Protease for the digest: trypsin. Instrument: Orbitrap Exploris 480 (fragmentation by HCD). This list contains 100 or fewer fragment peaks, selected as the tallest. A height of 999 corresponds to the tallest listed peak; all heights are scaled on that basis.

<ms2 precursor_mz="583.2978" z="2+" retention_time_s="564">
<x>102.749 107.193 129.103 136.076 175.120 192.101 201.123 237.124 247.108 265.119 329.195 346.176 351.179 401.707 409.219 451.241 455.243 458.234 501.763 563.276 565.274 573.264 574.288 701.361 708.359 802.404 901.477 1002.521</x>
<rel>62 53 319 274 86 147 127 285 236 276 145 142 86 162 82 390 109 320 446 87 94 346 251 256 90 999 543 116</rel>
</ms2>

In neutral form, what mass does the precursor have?
The calculation (m/z − 1.00728) × 2 returns 1164.581 Da.

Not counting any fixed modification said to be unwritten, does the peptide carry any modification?
Nope.

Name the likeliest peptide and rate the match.
YTVTKDEGPR
Confidence: 0.99

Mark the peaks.
m/z 175.120: y1+
m/z 329.195: y3+
m/z 458.234: y4+
m/z 573.264: y5+
m/z 701.361: y6+
m/z 351.179: y6++
m/z 802.404: y7+
m/z 401.707: y7++
m/z 901.477: y8+
m/z 451.241: y8++
m/z 1002.521: y9+
m/z 501.763: y9++
m/z 265.119: b2+
m/z 708.359: b6+
m/z 247.108: b2-H2O+
m/z 346.176: b3-H2O+
m/z 237.124: a2+
m/z 574.288: precursor-H2O++
m/z 201.123: internal TV
m/z 136.076: Imm-Y

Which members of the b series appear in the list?
b2 and b6.